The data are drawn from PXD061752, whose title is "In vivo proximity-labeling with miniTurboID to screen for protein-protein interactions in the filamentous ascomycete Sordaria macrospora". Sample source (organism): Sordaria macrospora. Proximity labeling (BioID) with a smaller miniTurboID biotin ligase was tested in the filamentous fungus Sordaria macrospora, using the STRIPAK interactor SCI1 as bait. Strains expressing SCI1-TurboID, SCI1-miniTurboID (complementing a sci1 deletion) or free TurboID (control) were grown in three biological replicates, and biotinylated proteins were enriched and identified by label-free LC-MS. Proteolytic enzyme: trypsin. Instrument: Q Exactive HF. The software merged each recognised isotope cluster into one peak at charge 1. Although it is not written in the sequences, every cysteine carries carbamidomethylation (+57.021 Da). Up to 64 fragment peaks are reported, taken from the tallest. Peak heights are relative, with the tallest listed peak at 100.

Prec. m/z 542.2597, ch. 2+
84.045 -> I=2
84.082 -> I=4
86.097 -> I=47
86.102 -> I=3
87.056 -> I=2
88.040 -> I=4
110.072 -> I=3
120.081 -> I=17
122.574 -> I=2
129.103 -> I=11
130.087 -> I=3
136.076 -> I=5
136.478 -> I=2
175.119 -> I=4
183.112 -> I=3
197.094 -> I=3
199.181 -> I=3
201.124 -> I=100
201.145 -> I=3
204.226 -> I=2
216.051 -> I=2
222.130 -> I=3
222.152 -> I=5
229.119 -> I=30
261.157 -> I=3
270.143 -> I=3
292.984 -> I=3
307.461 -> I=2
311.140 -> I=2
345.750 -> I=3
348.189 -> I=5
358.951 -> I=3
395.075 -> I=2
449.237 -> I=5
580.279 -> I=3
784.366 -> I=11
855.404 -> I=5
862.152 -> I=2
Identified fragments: 84.082: K-NH3 immonium | 86.097: L/I immonium | 87.056: N immonium | 88.040: a1 | 120.081: F immonium | 129.103: y1-H2O | 130.087: y1-NH3 | 201.124: a2 | 229.119: b2 | 261.157: y2 | 348.189: y3 | 449.237: y4 | 580.279: y5 | 784.366: y7 | 855.404: y8
Top hit: DLAGFMTSNK (99%)
Chemical formula: C46H74N12O16S
Theoretical neutral mass: 1082.5066 Da
Precursor error: -1.7 ppm
Matched intensity: 79%
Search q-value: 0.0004
Source protein: General stress protein FMN-binding split barrel domain-containing protein (SMACR_00802, A0A8S8ZZU6)
Organism: Sordaria macrospora
Observed mass: 1082.505 Da
Residues whose order the peaks leave open: D1-L2, G4-F5, N9-K10